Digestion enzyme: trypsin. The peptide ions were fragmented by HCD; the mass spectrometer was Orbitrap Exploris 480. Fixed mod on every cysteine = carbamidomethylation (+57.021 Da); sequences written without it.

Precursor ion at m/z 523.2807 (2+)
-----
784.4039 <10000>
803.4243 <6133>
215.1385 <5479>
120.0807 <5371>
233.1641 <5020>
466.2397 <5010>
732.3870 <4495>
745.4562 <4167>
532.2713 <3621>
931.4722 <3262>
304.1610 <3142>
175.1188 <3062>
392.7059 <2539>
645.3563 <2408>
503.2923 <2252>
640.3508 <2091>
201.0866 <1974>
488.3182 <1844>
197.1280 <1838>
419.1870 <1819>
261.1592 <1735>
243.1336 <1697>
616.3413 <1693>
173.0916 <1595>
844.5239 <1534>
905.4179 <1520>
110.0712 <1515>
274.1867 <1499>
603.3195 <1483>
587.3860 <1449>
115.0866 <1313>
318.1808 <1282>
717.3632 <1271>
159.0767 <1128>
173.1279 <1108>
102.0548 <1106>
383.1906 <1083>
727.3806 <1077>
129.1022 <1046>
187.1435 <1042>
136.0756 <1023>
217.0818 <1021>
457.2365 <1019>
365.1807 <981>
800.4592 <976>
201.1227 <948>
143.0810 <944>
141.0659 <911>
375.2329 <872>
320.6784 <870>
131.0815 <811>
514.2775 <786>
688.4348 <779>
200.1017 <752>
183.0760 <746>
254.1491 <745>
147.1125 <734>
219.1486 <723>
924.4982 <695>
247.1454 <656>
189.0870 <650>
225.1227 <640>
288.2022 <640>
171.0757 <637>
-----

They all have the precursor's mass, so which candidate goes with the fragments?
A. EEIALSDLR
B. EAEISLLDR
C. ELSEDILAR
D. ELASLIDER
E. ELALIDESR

The answer is ELASLIDER, option D.

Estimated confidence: secure
Explained peaks:
175.1188	y1
304.1610	y2
419.1870	y3
532.2713	y4
645.3563	y5
732.3870	y6
803.4243	y7
243.1336	b2
225.1227	b2-18
383.1906	b4-18
102.0548	a1
215.1385	a2